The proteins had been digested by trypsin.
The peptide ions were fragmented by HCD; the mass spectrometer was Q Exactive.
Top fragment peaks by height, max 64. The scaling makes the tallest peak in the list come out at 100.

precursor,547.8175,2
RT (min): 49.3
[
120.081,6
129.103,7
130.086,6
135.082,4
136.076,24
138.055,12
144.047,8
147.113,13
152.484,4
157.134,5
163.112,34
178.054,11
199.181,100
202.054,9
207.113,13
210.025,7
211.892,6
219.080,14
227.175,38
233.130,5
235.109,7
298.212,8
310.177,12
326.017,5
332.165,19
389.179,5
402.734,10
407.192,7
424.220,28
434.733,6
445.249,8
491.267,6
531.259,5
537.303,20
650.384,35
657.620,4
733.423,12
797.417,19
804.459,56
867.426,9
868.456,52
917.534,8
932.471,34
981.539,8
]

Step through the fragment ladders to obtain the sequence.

The neutral mass of the precursor (m/z 547.8175, 2+) is 1093.620 Da.

y ladder, read from the C-terminal end, beginning with water plus a proton (19.018):
y1 147.113: +128.095 = K
y2 310.177: +163.064 = Y
y3 424.220: +114.043 = N
y4 537.303: +113.083 = L/I
y5 650.384: +113.081 = L/I
y6 797.417: +147.033 = M(+15.99)
y7 868.456: +71.039 = A
y8 981.539: +113.083 = L/I
MH+ exceeds the last y ion by 113.09, corresponding to L/I

Take a proton (1.007) as the start and read the b series from the N-terminus:
b2 227.175: +226.168 = perhaps L/I + L/I
b3 298.212: +71.037 = A
b4 445.249: +147.037 = M(+15.99)

Calculated mass 1093.621 Da; matched peptide LLAM[Oxidation]LLNYK. Telling L from I takes more than these masses.

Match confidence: secure, 99%
Explained peaks: 129.10 y1-H2O; 130.09 y1-NH3; 136.08 Y immonium; 147.11 y1; 199.18 a2; 219.08 int AM[Oxidation]; 227.18 b2; 298.21 b3; 310.18 y2; 332.17 int LAM[Oxidation]; 402.73 y7-CH4SO(2+); 407.19 y3-NH3; 424.22 y3; 434.73 y7(2+); 445.25 b4; 491.27 y8(2+); 537.30 y4; 650.38 y5; 733.42 y6-CH4SO; 797.42 y6; 804.46 y7-CH4SO; 868.46 y7; 981.54 y8